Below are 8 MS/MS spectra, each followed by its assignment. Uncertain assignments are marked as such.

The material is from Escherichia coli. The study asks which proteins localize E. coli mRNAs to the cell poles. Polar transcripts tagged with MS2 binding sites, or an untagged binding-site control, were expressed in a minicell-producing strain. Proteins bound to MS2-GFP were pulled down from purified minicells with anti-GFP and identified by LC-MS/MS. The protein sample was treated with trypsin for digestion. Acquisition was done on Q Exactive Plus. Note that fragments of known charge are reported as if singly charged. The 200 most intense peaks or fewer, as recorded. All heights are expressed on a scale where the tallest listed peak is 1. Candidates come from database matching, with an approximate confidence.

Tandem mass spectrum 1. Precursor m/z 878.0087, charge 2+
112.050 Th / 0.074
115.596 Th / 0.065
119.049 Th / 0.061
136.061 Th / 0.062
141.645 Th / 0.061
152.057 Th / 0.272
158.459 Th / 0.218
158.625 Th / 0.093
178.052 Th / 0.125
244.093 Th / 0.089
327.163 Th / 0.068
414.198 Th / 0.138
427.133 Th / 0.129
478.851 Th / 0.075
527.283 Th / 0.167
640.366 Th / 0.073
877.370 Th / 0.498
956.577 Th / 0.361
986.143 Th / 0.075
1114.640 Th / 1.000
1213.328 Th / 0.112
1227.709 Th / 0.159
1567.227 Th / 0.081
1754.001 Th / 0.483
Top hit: GADVALIGTPDGVKTIVK picked at isotope +1 (very likely)
Annotation: 244.093 = b3, 414.198 = b5, 527.283 = b6, 640.366 = b7, 956.577 = y9, 1114.640 = y11, 1754.001 = precursor

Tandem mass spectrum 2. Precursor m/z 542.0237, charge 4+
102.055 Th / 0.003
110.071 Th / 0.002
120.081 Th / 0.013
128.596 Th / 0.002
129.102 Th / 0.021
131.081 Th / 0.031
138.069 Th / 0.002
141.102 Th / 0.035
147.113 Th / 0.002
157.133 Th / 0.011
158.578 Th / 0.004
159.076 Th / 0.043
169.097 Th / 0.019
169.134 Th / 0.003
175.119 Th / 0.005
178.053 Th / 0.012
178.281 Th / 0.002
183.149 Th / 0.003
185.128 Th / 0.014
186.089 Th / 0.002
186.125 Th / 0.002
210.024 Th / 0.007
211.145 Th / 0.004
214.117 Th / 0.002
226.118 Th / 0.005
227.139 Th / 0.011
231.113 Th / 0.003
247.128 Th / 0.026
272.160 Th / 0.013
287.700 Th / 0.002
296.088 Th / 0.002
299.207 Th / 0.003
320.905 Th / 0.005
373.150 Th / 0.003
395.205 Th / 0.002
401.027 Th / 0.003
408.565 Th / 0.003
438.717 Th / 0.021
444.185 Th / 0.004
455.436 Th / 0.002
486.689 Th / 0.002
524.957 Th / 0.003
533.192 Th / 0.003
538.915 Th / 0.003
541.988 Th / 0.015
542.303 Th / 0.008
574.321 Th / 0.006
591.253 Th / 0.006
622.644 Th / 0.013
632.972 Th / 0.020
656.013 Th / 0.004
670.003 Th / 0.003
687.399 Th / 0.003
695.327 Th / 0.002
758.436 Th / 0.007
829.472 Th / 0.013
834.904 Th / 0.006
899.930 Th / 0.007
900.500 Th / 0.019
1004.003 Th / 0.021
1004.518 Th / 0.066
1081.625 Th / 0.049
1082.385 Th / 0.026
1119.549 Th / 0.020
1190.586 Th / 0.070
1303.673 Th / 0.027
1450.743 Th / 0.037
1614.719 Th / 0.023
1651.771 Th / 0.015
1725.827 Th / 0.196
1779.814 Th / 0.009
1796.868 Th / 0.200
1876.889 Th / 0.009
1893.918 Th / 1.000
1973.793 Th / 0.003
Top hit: SALPAGW(diox)FIADKSGAGERGSR (very likely)
Annotation: 102.055 = Imm-E, 120.081 = Imm-F, 131.081 = a2, 141.102 = int(PA-28), 157.133 = int(AL-28), 159.076 = b2, 169.097 = int(PA), 175.119 = y1, 183.149 = int(LP-28), 185.128 = int(AL), 186.089 = int(GAG), 211.145 = int(LP), 226.118 = int(PAG), 272.160 = b3, 395.205 = y8^2, 438.717 = y9^2, 444.185 = int(PAGW(diox)), 591.253 = int(PAGW(diox)F), 834.904 = y15^2, 1004.003 = y19^2, 1004.518 = y10, 1119.549 = y11, 1190.586 = y12, 1303.673 = y13, 1450.743 = y14, 1651.771 = y15-17, 1725.827 = y16, 1796.868 = y17, 1876.889 = y18-17, 1893.918 = y18

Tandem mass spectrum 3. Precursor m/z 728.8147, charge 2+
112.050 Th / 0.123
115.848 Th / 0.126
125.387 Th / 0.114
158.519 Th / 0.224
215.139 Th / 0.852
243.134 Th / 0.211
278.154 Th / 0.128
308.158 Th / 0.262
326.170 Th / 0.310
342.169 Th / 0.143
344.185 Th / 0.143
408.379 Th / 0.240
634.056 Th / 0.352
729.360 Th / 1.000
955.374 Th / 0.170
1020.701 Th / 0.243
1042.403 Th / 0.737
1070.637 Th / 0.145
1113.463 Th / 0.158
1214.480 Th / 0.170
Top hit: EITASC(cam)SC(cam)GNVMK (very likely)
Annotation: 215.139 = a2, 243.134 = b2, 278.154 = y2, 326.170 = b3-18, 344.185 = b3, 955.374 = y8, 1042.403 = y9, 1113.463 = y10, 1214.480 = y11

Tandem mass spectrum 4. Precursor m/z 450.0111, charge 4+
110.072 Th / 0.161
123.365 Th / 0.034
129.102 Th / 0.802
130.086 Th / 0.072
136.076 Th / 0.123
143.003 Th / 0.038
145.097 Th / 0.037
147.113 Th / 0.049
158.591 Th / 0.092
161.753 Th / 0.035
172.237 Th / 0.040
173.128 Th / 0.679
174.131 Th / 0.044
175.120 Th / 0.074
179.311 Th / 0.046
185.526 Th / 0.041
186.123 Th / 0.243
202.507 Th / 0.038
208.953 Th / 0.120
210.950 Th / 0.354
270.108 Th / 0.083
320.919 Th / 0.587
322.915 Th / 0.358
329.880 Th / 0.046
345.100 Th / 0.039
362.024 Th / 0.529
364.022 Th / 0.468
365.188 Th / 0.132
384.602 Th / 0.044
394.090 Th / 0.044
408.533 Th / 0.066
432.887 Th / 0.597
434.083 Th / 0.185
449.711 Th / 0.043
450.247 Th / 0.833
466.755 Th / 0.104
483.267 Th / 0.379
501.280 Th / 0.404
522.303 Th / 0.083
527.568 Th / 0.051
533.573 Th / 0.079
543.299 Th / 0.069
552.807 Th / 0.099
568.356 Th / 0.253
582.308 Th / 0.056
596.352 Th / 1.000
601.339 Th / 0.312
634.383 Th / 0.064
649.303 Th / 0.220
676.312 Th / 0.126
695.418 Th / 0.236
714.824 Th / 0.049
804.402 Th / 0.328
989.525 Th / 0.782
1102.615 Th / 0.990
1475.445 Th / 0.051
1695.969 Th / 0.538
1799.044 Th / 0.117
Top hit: unassigned

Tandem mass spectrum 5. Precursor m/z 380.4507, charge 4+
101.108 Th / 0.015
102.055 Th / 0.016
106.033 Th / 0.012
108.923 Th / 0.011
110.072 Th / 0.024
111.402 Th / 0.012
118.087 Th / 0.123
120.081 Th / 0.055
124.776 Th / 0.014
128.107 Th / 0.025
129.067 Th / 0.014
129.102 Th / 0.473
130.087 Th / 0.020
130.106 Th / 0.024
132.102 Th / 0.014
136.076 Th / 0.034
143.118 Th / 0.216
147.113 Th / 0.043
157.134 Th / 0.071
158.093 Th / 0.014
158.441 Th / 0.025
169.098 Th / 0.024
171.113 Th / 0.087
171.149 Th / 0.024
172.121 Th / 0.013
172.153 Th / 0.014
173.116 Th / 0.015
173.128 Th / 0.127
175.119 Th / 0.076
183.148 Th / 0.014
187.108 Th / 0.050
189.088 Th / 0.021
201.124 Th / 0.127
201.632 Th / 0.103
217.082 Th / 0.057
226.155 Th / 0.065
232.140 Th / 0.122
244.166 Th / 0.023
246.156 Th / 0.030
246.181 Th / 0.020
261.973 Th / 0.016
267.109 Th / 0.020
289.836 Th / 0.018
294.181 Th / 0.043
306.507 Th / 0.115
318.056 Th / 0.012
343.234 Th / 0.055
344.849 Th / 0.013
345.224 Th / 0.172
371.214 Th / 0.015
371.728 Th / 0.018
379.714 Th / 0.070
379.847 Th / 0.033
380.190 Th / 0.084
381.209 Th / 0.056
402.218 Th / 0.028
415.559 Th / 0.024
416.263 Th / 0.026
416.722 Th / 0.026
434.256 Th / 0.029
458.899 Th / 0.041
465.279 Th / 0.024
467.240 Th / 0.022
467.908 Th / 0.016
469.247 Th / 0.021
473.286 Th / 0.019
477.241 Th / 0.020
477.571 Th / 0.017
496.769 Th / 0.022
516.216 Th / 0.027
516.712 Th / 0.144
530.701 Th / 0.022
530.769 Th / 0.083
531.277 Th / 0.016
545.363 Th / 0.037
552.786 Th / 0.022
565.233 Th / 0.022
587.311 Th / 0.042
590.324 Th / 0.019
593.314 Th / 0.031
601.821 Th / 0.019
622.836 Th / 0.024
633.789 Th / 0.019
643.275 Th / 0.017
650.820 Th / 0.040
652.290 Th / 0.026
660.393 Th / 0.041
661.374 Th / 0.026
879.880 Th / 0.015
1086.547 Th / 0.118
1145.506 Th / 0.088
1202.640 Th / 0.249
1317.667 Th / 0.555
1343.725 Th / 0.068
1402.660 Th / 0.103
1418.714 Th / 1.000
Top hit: VTDVADRFPDRAR picked at isotope +1 (near certain)
Annotation: 120.081 = Imm-F, 143.118 = int(VA-28), 158.093 = y1-17, 171.113 = int(VA), 173.128 = a2, 175.119 = y1, 189.088 = int(TD-28), 201.124 = b2, 201.632 = y3^2, 217.082 = int(TD), 246.156 = y2, 306.507 = y7^3, 344.849 = y8^3, 593.314 = y10-17^2, 601.821 = y10^2, 650.820 = y11-17^2, 1086.547 = y9-17, 1202.640 = y10, 1317.667 = y11, 1418.714 = y12

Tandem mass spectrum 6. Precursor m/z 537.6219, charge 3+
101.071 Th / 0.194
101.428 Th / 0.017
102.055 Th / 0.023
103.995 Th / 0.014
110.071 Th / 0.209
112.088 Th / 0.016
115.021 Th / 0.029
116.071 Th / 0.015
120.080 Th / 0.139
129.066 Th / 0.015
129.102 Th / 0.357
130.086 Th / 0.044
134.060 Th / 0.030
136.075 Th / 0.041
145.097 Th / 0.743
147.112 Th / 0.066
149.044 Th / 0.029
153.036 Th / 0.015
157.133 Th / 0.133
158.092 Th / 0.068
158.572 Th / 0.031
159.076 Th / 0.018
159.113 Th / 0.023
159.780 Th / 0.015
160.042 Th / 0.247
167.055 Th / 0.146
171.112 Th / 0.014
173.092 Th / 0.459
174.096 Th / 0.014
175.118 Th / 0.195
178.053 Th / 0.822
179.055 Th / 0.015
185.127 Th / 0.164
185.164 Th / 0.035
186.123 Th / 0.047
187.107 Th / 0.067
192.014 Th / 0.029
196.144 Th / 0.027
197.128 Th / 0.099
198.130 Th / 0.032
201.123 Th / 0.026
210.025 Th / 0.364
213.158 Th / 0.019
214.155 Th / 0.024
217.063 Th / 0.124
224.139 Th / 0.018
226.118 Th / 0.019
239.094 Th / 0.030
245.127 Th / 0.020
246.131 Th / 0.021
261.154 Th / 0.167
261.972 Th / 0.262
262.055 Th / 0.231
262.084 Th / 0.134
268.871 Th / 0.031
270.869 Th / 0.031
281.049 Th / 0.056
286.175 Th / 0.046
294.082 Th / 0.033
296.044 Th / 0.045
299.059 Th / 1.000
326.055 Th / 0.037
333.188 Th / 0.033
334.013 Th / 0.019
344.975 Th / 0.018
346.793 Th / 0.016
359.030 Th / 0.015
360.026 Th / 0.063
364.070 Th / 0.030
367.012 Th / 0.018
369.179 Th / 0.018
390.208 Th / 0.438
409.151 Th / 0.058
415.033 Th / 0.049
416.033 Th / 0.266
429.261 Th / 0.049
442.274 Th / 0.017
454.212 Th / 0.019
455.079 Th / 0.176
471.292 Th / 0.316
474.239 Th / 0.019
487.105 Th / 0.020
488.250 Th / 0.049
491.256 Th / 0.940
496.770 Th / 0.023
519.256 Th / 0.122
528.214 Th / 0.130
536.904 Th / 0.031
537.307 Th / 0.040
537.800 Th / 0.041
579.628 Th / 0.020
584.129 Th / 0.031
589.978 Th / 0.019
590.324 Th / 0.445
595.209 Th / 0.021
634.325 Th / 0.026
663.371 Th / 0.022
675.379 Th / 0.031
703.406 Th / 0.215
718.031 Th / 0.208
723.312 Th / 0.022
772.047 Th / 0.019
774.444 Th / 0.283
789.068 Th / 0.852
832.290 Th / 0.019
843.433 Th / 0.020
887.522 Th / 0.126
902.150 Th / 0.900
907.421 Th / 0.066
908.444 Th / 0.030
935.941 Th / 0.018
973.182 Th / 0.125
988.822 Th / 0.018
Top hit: M(ox)NFEGKIALVTGASR picked at isotope +1 (very likely)
Annotation: 102.055 = Imm-E, 112.088 = Imm-R-17, 120.080 = Imm-F, 158.092 = y1-17, 175.118 = y1, 245.127 = y2-17, 246.131 = y5^2, 262.084 = b2, 333.188 = y3, 390.208 = y4, 409.151 = b3, 454.212 = b8^2, 491.256 = y5, 590.324 = y6, 595.209 = b5, 703.406 = y7, 723.312 = b6, 774.444 = y8, 843.433 = b8-64, 887.522 = y9, 907.421 = b8

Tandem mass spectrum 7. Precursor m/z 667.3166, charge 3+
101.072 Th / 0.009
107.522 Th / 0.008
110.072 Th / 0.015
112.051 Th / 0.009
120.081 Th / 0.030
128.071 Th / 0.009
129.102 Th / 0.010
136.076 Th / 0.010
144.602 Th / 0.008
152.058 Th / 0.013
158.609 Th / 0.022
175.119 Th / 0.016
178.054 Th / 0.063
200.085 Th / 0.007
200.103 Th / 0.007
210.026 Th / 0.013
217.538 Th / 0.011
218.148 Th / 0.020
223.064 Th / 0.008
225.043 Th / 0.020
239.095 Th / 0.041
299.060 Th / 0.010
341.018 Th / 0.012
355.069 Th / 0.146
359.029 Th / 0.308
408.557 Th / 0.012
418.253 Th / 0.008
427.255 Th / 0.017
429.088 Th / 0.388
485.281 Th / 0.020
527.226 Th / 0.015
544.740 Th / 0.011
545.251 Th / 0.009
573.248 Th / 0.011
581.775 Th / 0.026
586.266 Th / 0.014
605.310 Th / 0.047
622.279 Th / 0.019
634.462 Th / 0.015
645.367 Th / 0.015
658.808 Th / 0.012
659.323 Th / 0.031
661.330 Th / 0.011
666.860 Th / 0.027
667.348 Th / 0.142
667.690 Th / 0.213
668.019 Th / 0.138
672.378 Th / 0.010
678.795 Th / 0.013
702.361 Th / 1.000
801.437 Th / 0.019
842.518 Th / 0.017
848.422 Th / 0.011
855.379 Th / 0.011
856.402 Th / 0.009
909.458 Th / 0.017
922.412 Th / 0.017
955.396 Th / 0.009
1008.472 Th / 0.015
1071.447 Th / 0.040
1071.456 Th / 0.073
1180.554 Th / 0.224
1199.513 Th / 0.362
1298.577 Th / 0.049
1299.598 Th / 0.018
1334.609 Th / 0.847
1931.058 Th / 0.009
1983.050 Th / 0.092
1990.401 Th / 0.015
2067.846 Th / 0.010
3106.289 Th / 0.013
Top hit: FMVHPDQSEQVPGMIER (very likely)
Annotation: 101.072 = Imm-Q, 110.072 = Imm-H, 120.081 = Imm-F, 175.119 = y1, 527.226 = b9-18^2, 605.310 = y5, 702.361 = y6, 801.437 = y7, 855.379 = b7, 1071.456 = b9, 1199.513 = b10, 1298.577 = b11

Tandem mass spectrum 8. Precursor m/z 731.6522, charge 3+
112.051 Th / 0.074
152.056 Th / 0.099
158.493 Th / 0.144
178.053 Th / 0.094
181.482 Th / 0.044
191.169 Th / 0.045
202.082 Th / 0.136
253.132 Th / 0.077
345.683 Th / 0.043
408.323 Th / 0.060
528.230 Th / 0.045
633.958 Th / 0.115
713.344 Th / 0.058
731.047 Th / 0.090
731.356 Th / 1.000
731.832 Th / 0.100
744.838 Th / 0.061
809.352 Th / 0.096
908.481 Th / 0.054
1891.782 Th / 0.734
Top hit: SNVC(cam)NEQDC(cam)NGNRMPGIAR picked at isotope +1 (toss-up)
Annotation: 202.082 = b2, 744.838 = y13^2, 809.352 = y14^2, 1891.782 = y16